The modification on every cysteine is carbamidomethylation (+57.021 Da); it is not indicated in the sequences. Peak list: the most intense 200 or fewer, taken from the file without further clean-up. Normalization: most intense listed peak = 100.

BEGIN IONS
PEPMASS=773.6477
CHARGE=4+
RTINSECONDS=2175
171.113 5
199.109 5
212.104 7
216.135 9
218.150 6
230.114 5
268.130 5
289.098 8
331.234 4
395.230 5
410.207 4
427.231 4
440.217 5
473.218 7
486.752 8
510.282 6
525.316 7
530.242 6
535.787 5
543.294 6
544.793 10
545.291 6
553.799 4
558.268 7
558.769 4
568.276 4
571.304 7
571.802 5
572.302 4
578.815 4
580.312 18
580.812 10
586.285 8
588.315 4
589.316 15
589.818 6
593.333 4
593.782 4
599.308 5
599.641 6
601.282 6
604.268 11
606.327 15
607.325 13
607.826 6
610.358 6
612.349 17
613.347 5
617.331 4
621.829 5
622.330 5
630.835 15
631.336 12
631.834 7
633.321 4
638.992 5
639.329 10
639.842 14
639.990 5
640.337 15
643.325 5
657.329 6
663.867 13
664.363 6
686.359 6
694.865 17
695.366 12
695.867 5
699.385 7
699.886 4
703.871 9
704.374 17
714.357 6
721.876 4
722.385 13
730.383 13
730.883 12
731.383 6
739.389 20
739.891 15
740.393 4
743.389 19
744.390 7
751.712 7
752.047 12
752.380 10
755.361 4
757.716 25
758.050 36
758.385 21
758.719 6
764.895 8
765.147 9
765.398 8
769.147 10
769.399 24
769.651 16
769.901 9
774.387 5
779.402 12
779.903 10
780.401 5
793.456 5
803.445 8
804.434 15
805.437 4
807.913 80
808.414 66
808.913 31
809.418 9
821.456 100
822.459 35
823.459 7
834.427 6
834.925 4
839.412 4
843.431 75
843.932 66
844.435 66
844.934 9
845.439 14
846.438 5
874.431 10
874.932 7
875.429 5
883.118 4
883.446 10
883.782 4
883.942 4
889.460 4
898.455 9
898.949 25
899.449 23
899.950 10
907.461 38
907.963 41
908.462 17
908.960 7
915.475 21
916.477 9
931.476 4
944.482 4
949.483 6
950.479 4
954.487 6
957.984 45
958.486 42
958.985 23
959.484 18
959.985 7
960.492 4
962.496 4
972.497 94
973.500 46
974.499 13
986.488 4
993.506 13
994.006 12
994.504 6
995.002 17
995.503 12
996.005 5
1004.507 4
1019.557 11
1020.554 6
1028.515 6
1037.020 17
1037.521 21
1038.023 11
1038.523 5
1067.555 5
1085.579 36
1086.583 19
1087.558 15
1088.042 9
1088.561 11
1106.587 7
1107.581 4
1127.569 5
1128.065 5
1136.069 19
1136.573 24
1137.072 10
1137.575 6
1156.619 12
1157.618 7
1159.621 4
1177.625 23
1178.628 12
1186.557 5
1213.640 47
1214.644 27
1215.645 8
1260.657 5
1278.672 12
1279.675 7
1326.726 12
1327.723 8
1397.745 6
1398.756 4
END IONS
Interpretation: SKPNPPTVPTSATQAGCALGALGATMSGHLAK (prob. 0.99)
Mods: only the fixed ones; Share of listed intensity explained: 84%; Protein match: Uncharacterized protein (FEAC_24340, A0A0D8FRA0); Protein positions: 49-80; Protein's organism: Ferrimicrobium acidiphilum; Measured neutral mass: 3090.562 Da; Stretches of unproven order: S1-K2, P3-N4, P5-T7, P9-T10, A24-T25, G28-H29, A31-K32
Ions assigned:
171.11 → internal-LG
199.11 → b2-NH3
212.10 → internal-PN
216.14 → b2
218.15 → y2
230.11 → internal-TQ
289.10 → internal-AGC
331.23 → y3
395.23 → internal-PPTV
410.21 → b4-NH3
427.23 → b4
486.75 → y10^2
510.28 → b10^2
525.32 → y5
543.29 → y11^2
544.79 → b11-H2O^2
545.29 → b11-H2O^2 13C
553.80 → b11^2
578.82 → y12^2
580.31 → b12-H2O^2
580.81 → b12-H2O^2 13C
586.29 → internal-PTSATQ
589.32 → b12^2
589.82 → b12^2 13C
593.33 → internal-PPTVPT
606.33 → internal-PNPPTV
612.35 → y6
613.35 → y6 13C
630.84 → b13-H2O^2
631.34 → b13-H2O^2 13C
631.83 → b13-H2O^2 13C2
638.99 → y20^3
639.33 → y20^3 13C
639.84 → b13^2
663.87 → y14^2
664.36 → y14^2 13C
694.87 → b14-H2O^2
695.37 → b14-H2O^2 13C
695.87 → b14-H2O^2 13C2
699.39 → y15^2
699.89 → y15^2 13C
703.87 → b14^2
704.37 → b7-H2O
722.39 → b7
730.38 → b15-H2O^2
730.88 → b15-H2O^2 13C
731.38 → b15-H2O^2 13C2
739.39 → b15^2
739.89 → b15^2 13C
740.39 → b15^2 13C2
743.39 → y7
744.39 → y7 13C
757.72 → y24^3
758.05 → y24^3 13C
758.39 → y24^3 13C2
758.72 → y24^3 13C3
769.15 → precursor-H2O^4
769.40 → precursor-NH3^4
769.65 → precursor-NH3^4 13C
769.90 → precursor-NH3^4 13C2
779.40 → y16^2
779.90 → y16^2 13C
780.40 → y16^2 13C2
793.46 → a8
803.45 → b8-H2O
804.43 → b8-NH3
805.44 → b8-NH3 13C
807.91 → y17^2
808.41 → y17^2 13C
808.91 → y17^2 13C2
809.42 → y17^2 13C3
821.46 → b8
822.46 → b8 13C
823.46 → b8 13C2
834.43 → y18-H2O^2
834.93 → y18-H2O^2 13C
843.43 → y18^2
843.93 → y18^2 13C
844.44 → y18^2 13C2
844.93 → y18^2 13C3
874.43 → b18-H2O^2
874.93 → b18-H2O^2 13C
875.43 → b18-H2O^2 13C2
898.46 → y9-NH3
898.95 → y19-NH3^2
899.45 → y19-NH3^2 13C
899.95 → y19-NH3^2 13C2
907.46 → y19^2
907.96 → y19^2 13C
908.46 → y19^2 13C2
908.96 → y19^2 13C3
915.48 → y9
916.48 → y9 13C
954.49 → y10-H2O
957.98 → y20^2
958.49 → y20^2 13C
958.99 → y20^2 13C2
959.48 → y20^2 13C3
972.50 → y10
973.50 → y10 13C
974.50 → y10 13C2
993.51 → y21^2
994.01 → y21^2 13C
994.50 → y21^2 13C2
995.00 → b21-H2O^2
995.50 → b21-H2O^2 13C
996.01 → b21-H2O^2 13C2
1019.56 → b10
1020.55 → b10 13C
1028.52 → y22-NH3^2
1037.02 → y22^2
1037.52 → y22^2 13C
1038.02 → y22^2 13C2
1038.52 → y22^2 13C3
1085.58 → y11
1086.58 → y11 13C
1106.59 → b11
1107.58 → b11 13C
1136.07 → y24^2
1136.57 → y24^2 13C
1137.07 → y24^2 13C2
1137.58 → y24^2 13C3
1156.62 → y12
1157.62 → y12 13C
1159.62 → b12-H2O
1177.63 → b12
1178.63 → b12 13C
1213.64 → y13
1214.64 → y13 13C
1215.65 → y13 13C2
1260.66 → b13-H2O
1278.67 → b13
1279.68 → b13 13C
1326.73 → y14
1327.72 → y14 13C

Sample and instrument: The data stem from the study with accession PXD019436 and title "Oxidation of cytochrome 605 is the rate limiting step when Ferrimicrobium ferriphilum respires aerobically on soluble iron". The origin of the sample is Ferrimicrobium acidiphilum DSM 19497. Sample details: strain: DSM 19497; material: cells. Enzyme: trypsin. Which instrument and fragmentation? Orbitrap Fusion and HCD.